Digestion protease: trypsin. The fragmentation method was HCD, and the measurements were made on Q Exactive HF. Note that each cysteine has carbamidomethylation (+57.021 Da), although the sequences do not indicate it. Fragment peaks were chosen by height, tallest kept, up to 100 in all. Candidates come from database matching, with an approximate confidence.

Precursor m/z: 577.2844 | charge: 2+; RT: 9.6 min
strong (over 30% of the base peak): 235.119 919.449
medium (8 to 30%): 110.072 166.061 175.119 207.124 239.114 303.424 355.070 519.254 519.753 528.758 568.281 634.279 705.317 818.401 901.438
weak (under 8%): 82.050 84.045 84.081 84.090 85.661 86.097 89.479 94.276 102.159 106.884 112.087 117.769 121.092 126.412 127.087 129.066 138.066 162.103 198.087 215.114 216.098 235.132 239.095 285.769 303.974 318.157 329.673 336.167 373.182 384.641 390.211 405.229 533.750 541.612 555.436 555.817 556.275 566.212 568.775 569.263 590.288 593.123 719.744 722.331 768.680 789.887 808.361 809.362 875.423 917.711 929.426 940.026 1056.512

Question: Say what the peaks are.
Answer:
175.119  y1 +R
390.211  y3 +NT
519.254  y4 +E
634.279  y5 +D
705.317  y6 +A
818.401  y7 +I
919.449  y8 +T
1056.512  y9 +H
528.758  y9(2+)
235.119  b2 +PH
336.167  b3 +T
373.182  y3-NH3
901.438  y8-H2O
519.753  y9-H2O(2+)
207.124  a2
568.281  p-H2O(2+)
568.775  p-NH3(2+)
198.087  int NT-H2O
216.098  int NT
239.114  int HT
84.045  imm(E-H2O)
86.097  imm(L/I)
110.072  imm(H)
112.087  imm(R-NH3)

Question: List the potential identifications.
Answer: PHTIADENTR [99%]

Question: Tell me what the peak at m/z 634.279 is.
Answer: The peak at m/z 634.279 belongs to y5, i.e. the last 5 residues (DENTR), charge 1+.

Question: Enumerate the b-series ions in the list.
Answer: b2 and b3.

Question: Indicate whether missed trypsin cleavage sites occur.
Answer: None.